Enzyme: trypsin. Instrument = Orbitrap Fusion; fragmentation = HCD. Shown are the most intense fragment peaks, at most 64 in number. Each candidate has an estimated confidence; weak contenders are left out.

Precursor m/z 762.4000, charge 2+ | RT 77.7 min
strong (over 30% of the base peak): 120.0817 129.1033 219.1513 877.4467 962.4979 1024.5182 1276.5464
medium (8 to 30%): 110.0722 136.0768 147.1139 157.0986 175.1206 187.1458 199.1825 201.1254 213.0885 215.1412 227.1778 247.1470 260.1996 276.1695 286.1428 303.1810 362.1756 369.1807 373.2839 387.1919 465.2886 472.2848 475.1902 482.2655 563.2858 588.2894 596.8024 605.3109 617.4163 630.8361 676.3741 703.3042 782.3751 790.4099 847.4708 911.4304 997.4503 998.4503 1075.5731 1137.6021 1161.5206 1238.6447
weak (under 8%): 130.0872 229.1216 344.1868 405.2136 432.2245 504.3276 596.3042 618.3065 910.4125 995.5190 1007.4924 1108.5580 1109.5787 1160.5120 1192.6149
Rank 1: GVETLFSNISAETR
Posterior probability: 99%
PTMs: none | Chemical formula: C65H106N18O24 | Precursor error: +14.9 ppm | Bonds covered: 11 of 13 | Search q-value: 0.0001 | Measured neutral mass: 1522.785 Da
Identified fragments: 120.0817 is imm F, 129.1033 is a2, 157.0986 is b2, 175.1206 is y1, 187.1458 is int. TL-CO, 201.1254 is int. IS, 215.1412 is int. TL, 229.1216 is int. VE, 276.1695 is y2, 286.1428 is b3, 344.1868 is int. ETL, 369.1807 is b4-H2O, 387.1919 is b4, 405.2136 is y3, 482.2655 is b5-H2O, 563.2858 is y5, 676.3741 is y6, 790.4099 is y7, 877.4467 is y8, 1007.4924 is y9-NH3, 1024.5182 is y9, 1137.6021 is y10, 1238.6447 is y11
Further peaks fit a co-eluting peptide: VFDYSEYWEGAR (2+, m/z 761.35): 247.1470 is b2, 303.1810 is y3, 362.1756 is b3, 432.2245 is y4, 618.3065 is y5, 910.4125 is y7, 997.4503 is y8, 1160.5120 is y9